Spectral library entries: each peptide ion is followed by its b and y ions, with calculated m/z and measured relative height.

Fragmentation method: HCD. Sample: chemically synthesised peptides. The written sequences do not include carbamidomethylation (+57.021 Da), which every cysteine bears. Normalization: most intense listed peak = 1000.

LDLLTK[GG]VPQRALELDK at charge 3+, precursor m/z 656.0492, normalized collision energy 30
{147.113, 60}[y1] {229.118, 250}[b2] {262.140, 70}[y2] {342.202, 250}[b3] {375.224, 60}[y3]
{455.286, 20}[b4] {504.266, 30}[y4] {535.304, 180}[y9 2+] {556.334, 40}[b5] {584.838, 120}[y10 2+]
{617.350, 10}[y5] {688.388, 20}[y6] {705.907, 250}[y11 2+] {756.431, 1000}[y12 2+] {796.462, 20}[b13 2+]
{812.973, 570}[y13 2+] {869.515, 300}[y14 2+] {897.540, 10}[b7] {927.028, 250}[y15 2+] {1069.600, 170}[y9]
{1168.668, 40}[y10]

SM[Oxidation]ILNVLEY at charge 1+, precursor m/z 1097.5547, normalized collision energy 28
{235.075, 280}[b2] {311.124, 20}[y2] {348.159, 480}[b3] {424.208, 70}[y3] {461.243, 260}[b4]
{575.286, 250}[b5] {637.319, 40}[y5] {674.354, 1000}[b6] {787.438, 210}[b7] {916.481, 170}[b8]

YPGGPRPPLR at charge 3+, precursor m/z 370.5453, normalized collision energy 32
{175.119, 270}[y1] {241.658, 20}[y4 2+] {261.123, 10}[b2] {368.235, 20}[y6 2+] {385.256, 30}[y3]
{396.746, 120}[y7 2+] {425.256, 1000}[y8 2+] {473.783, 970}[y9 2+] {482.309, 210}[y4]

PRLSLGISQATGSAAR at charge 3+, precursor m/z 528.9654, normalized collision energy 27
{175.119, 50}[y1] {246.156, 30}[y2] {254.161, 20}[b2] {281.651, 70}[y6 2+] {312.695, 40}[b6 2+]
{317.169, 20}[y7 2+] {317.193, 60}[y3] {367.245, 20}[b3] {369.237, 120}[b7 2+] {381.199, 50}[y8 2+]
{404.225, 120}[y4] {412.753, 200}[b8 2+] {424.715, 70}[y9 2+] {454.277, 40}[b4] {461.247, 700}[y5]
{476.782, 240}[b9 2+] {512.301, 210}[b10 2+] {562.294, 1000}[y6] {562.825, 70}[b11 2+] {567.361, 80}[b5]
{591.336, 20}[b12 2+] {624.383, 630}[b6] {633.331, 880}[y7] {737.467, 680}[b7] {761.390, 210}[y8]
{824.499, 160}[b8] {848.422, 190}[y9] {952.557, 120}[b9] {1023.595, 80}[b10]

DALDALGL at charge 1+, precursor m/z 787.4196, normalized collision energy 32
{187.071, 430}[b2] {189.123, 60}[y2] {300.155, 960}[b3] {302.207, 90}[y3] {415.182, 860}[b4]
{486.219, 1000}[b5] {599.304, 110}[b6] {656.325, 80}[b7]

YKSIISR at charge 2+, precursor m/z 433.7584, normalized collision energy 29
{175.119, 30}[y1] {262.151, 20}[y2] {292.166, 100}[b2] {352.227, 110}[y6 2+] {375.235, 70}[y3]
{379.198, 20}[b3] {488.319, 110}[y4] {575.351, 1000}[y5] {703.446, 70}[y6]

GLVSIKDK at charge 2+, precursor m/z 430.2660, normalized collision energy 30
{147.113, 80}[y1] {171.113, 440}[b2] {262.140, 100}[y2] {270.181, 70}[b3] {295.679, 40}[y5 2+]
{345.213, 310}[y6 2+] {357.213, 50}[b4] {390.235, 230}[y3] {401.755, 30}[y7 2+] {503.319, 150}[y4]
{590.351, 1000}[y5] {689.419, 740}[y6] {713.419, 30}[b7]

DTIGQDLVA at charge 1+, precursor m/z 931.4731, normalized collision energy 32
{217.082, 842}[b2] {330.166, 509}[b3] {387.187, 544}[b4] {515.246, 386}[b5] {630.273, 1000}[b6]
{743.357, 404}[b7]

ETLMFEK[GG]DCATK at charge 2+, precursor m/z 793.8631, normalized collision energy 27
{147.113, 140}[y1] {231.098, 100}[b2] {248.160, 110}[y2] {319.198, 50}[y3] {344.182, 310}[b3]
{475.222, 100}[b4] {479.228, 150}[y4] {556.756, 210}[y8 2+] {594.255, 200}[y5] {622.276, 230}[y9 2+]
{678.818, 230}[y10 2+] {836.393, 300}[y6] {965.436, 540}[y7] {993.471, 40}[b7] {1112.504, 1000}[y8]
{1243.545, 430}[y9] {1356.629, 100}[y10]

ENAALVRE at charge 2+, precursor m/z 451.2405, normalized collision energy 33
{148.060, 10}[y1] {244.093, 120}[b2] {258.661, 20}[y4 2+] {304.162, 210}[y2] {315.130, 50}[b3]
{403.230, 550}[y3] {516.314, 1000}[y4] {587.351, 640}[y5] {658.388, 520}[y6] {772.431, 50}[y7]

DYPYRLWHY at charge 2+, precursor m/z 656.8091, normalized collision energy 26
{182.081, 40}[y1] {279.098, 70}[b2] {319.140, 350}[y2] {505.219, 40}[y3] {517.764, 1000}[y7 2+]
{566.272, 480}[b8 2+] {599.296, 700}[y8 2+] {618.303, 20}[y4] {695.315, 30}[b5] {774.405, 20}[y5]
{808.399, 50}[b6] {937.468, 40}[y6] {994.478, 220}[b7] {1034.521, 260}[y7] {1131.537, 20}[b8]

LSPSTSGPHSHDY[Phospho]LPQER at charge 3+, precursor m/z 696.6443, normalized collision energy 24
{201.123, 200}[b2] {758.322, 100}[y12 2+] {801.838, 150}[y13 2+] {852.362, 150}[y14 2+] {895.878, 250}[y15 2+]
{944.405, 1000}[y16 2+] {987.921, 100}[y17 2+]

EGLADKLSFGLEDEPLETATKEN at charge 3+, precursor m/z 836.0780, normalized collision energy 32
{133.061, 130}[y1] {187.071, 310}[b2] {262.103, 100}[y2] {300.155, 330}[b3] {371.193, 90}[b4]
{390.198, 520}[y3] {486.219, 100}[b5] {491.246, 470}[y4] {501.759, 550}[y9 2+] {562.283, 340}[y5]
{614.314, 160}[b6] {663.331, 570}[y6] {727.398, 310}[b7] {792.373, 460}[y7] {814.430, 180}[b8]
{905.457, 300}[y8] {961.499, 150}[b9] {1002.510, 1000}[y9] {1018.520, 300}[b10] {1131.604, 250}[b11]
{1246.580, 90}[y11] {1260.647, 100}[b12] {1375.674, 140}[b13] {1488.706, 60}[y13] {1504.717, 200}[b14]

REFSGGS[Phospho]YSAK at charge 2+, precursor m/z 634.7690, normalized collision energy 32
{147.113, 920}[y1] {218.150, 600}[y2] {286.151, 80}[b2] {305.182, 310}[y3] {433.219, 70}[b3]
{520.251, 80}[b4] {577.273, 1000}[b5] {634.294, 450}[b6] {1051.388, 90}[b9] {1122.425, 60}[b10]